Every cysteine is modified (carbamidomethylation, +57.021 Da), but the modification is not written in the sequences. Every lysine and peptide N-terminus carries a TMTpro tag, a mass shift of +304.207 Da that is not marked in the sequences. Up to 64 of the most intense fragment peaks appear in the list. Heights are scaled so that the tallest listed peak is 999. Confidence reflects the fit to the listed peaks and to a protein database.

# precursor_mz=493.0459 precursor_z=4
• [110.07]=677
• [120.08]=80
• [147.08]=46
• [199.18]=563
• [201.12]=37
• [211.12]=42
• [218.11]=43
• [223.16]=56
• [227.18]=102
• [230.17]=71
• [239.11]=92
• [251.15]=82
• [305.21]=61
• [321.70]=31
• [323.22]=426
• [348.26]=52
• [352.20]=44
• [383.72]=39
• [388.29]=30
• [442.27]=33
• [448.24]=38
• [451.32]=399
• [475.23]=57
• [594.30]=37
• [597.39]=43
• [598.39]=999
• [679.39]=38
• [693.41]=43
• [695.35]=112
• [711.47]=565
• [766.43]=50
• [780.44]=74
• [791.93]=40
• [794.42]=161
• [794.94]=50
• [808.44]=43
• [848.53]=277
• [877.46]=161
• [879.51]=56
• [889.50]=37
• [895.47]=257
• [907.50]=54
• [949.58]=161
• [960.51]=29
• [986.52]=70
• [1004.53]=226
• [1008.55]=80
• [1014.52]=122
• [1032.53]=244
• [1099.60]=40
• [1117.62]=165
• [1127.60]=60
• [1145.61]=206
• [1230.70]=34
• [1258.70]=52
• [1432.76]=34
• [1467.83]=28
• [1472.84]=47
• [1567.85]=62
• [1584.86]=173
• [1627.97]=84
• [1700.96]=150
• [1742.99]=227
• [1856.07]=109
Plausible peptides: {"LLDSSTVTHLFK": "90%"}
Calculated mass: 1968.1541 Da
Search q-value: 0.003
Observed mass: 1968.154 Da
Stretches of unproven order: L1-V7
Peak assignments:
ion	m/z
H immonium	110.07
F immonium	120.08
cleaved tag	305.21
int THL	352.20
y1	451.32
y2	598.39
y3	711.47
y4	848.53
y5	949.58
a9	1230.70
b9	1258.70

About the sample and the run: Species: Rattus norvegicus. Sample conditions: material: hippocampus; time: young adult (8 weeks old at start); tmt mix: ethanol gavage and water gavage rats; fraction: 18. Proteolytic enzyme: trypsin. Instrument for these spectra: Q Exactive HF.